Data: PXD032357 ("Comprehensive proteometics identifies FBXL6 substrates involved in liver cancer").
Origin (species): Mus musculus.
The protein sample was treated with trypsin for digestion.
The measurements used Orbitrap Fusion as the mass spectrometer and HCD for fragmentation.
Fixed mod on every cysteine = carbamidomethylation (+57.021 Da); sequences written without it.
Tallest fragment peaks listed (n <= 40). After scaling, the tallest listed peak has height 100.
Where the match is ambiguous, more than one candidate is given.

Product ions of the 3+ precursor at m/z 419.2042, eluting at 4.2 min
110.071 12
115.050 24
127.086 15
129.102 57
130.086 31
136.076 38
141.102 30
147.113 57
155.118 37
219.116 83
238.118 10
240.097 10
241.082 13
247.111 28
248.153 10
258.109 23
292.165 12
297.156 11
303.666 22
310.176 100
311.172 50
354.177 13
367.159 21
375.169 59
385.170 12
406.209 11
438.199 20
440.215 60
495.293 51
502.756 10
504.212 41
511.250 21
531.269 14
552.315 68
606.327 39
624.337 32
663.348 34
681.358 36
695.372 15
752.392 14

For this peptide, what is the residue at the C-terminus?
The residue is lysine (K).

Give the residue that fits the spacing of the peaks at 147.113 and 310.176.
A residue mass of 163.063, that of tyrosine (Y), matches the observed gap of 163.063.

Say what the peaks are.
147.113: y1
310.176: y2
552.315: y3
681.358: y4
752.392: y5
247.111: b2
375.169: b3
504.212: b4
129.102: y1-H2O
130.086: y1-NH3
292.165: y2-H2O
663.348: y4-H2O
311.172: b3-CH4SO
440.215: b4-CH4SO
511.250: b5-CH4SO
219.116: a2
240.097: internal-QE-H2O
258.109: internal-QE
406.209: internal-K[GG]Y
136.076: immonium Y

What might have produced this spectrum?
M[Oxidation]VQEAEK[GG]YK
Reliability: confident